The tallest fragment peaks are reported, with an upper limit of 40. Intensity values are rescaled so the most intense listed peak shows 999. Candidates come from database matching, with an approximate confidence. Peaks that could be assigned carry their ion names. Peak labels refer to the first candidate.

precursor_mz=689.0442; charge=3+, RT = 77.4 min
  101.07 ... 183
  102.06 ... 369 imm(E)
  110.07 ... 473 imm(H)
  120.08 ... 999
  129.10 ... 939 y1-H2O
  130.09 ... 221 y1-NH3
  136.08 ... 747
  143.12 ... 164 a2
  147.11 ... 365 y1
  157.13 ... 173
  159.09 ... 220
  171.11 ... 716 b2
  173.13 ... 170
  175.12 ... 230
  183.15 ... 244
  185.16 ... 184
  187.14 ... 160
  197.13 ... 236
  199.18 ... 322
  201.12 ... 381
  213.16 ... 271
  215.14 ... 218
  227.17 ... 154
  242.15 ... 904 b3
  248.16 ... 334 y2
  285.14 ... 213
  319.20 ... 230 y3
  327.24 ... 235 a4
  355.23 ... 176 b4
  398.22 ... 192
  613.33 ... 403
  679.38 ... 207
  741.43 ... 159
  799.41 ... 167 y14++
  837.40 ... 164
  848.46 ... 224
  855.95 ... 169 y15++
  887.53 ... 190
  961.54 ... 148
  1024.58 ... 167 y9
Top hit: IGALLEESDLHLDNLLATK (99%)
Elemental formula: C91H153N23O31 | Share of listed intensity explained: 45%

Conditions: Sample: Drosophila melanogaster. Digest: trypsin. Acquisition: HCD on Q Exactive.